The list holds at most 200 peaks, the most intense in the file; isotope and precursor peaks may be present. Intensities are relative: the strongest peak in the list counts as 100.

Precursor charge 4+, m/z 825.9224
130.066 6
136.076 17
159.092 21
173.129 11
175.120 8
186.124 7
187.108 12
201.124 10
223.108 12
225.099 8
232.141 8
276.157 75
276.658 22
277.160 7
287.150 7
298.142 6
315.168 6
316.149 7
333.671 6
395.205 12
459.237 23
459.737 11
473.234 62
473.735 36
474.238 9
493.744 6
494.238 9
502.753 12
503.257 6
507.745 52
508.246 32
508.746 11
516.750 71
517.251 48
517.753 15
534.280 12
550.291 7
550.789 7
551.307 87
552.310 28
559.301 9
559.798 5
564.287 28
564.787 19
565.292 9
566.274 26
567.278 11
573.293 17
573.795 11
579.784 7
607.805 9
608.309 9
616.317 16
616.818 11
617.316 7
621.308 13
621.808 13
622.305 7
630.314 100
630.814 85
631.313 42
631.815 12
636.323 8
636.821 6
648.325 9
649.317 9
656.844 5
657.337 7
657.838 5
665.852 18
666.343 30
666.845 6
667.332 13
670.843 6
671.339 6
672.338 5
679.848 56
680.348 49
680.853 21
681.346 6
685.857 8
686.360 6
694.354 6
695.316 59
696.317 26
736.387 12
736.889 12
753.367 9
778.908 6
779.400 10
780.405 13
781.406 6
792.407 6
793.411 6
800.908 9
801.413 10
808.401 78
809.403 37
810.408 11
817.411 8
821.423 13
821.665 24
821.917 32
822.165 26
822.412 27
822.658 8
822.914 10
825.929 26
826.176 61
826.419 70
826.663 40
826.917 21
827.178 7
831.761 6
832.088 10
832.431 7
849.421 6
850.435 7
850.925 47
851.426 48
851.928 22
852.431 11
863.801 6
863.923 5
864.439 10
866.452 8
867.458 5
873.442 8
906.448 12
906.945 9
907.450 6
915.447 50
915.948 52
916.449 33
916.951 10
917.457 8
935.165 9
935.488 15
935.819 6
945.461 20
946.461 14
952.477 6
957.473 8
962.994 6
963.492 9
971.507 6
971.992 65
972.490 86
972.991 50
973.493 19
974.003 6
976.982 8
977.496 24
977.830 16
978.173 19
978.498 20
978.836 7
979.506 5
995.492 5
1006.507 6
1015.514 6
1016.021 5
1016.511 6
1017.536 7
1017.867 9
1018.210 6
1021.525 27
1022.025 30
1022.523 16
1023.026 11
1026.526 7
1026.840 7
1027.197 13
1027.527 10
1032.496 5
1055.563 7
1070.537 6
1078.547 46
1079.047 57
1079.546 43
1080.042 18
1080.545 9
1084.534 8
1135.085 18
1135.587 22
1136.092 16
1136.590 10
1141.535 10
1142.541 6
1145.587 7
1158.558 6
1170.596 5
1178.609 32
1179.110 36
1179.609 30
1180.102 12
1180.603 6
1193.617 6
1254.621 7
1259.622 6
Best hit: FRFN(deam)EIHSLNVLEGSWVLYELSN(deam)YRGR
Confidence in the match: 95%
Mods: deamidation on N4 and deamidation on N23 | Theoretical neutral mass: 3299.6364 Da | Bond coverage: 20 of 26 | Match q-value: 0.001 | Organism: Homo sapiens | Precursor neutral mass: 3299.660 Da | Residues the ladder does not order: F1-N4, G14-W16, Y24-R25
Fragment annotation:
136.076 Y immonium
159.092 W immonium
173.129 internal SL-CO
175.120 y_1
201.124 internal SL
225.099 internal HS
232.141 y_2
276.157 y_4++
276.658 y_4++ isotope
277.160 y_4++ 2nd isotope
287.150 b_2-NH3
298.142 internal LSN(deam)-H2O
315.168 internal SLN
316.149 internal LSN(deam)
333.671 y_5++
473.234 b_7++
473.735 b_7++ isotope
474.238 b_7++ 2nd isotope
507.745 b_8-H2O++
508.246 b_8-H2O++ isotope
508.746 b_8-H2O++ 2nd isotope
516.750 b_8++
517.251 b_8++ isotope
517.753 b_8++ 2nd isotope
534.280 b_13+++
551.307 y_4
552.310 y_4 isotope
564.287 b_9-H2O++
564.787 b_9-H2O++ isotope
565.292 b_9-H2O++ 2nd isotope
566.274 b_4
567.278 b_4 isotope
573.293 b_9++
573.795 b_9++ isotope
579.784 y_9++
621.308 b_10-H2O++
621.808 b_10-H2O++ isotope
622.305 b_10-H2O++ 2nd isotope
630.314 b_10++
630.814 b_10++ isotope
631.313 b_10++ 2nd isotope
631.815 b_10++ 3rd isotope
636.323 y_10++
636.821 y_10++ isotope
648.325 y_16+++
670.843 b_11-H2O++
671.339 b_11-H2O++ isotope
679.848 b_11++
680.348 b_11++ isotope
680.853 b_11++ 2nd isotope
685.857 y_11++
686.360 y_11++ isotope
695.316 b_5
696.317 b_5 isotope
736.387 b_12++
736.889 b_12++ isotope
753.367 y_6
780.405 a_6
781.406 a_6 isotope
800.908 b_13++
801.413 b_13++ isotope
808.401 b_6
809.403 b_6 isotope
810.408 b_6 2nd isotope
821.423 prec-H2O++++
821.665 prec-NH3++++
821.917 prec-NH3++++ isotope
822.165 prec-NH3++++ 2nd isotope
822.412 prec-NH3++++ 3rd isotope
831.761 y_21+++
832.088 y_21+++ isotope
849.421 y_7-NH3
850.925 y_14++
851.426 y_14++ isotope
851.928 y_14++ 2nd isotope
852.431 y_14++ 3rd isotope
866.452 y_7
867.458 y_7 isotope
906.448 y_15-H2O++
906.945 y_15-H2O++ isotope
907.450 y_15-H2O++ 2nd isotope
915.447 y_15++
915.948 y_15++ isotope
916.449 y_15++ 2nd isotope
916.951 y_15++ 3rd isotope
945.461 b_7
946.461 b_7 isotope
957.473 b_16-NH3++
971.992 y_16++
972.490 y_16++ isotope
972.991 y_16++ 2nd isotope
973.493 y_16++ 3rd isotope
995.492 y_8
1006.507 b_17-H2O++
1015.514 b_17++
1016.021 b_17++ isotope
1021.525 y_17++
1022.025 y_17++ isotope
1022.523 y_17++ 2nd isotope
1023.026 y_17++ 3rd isotope
1032.496 b_8
1078.547 y_18++
1079.047 y_18++ isotope
1079.546 y_18++ 2nd isotope
1080.042 y_18++ 3rd isotope
1135.085 y_19++
1135.587 y_19++ isotope
1136.092 y_19++ 2nd isotope
1136.590 y_19++ 3rd isotope
1141.535 y_9-NH3
1142.541 y_9-NH3 isotope
1145.587 b_9
1158.558 y_9
1178.609 y_20++
1179.110 y_20++ isotope
1179.609 y_20++ 2nd isotope
1180.102 y_20++ 3rd isotope
1254.621 y_10-NH3
1259.622 b_10

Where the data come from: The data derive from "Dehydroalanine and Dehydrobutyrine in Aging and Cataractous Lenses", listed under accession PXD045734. Source species: Homo sapiens. The study quantifies dehydroalanine and dehydrobutyrine modifications on human lens proteins as a function of donor age and age-related nuclear cataract. Lenses from donors of different age groups, with or without cataract, were dissected into regions and fractionated by solubility before label-free proteomics. Sample conditions: material: lens fiber cells; extract: urea-insoluble fraction; lens region: inner nucleus. enzyme=trypsin. Instrument used: Q Exactive. Fragmentation used: HCD.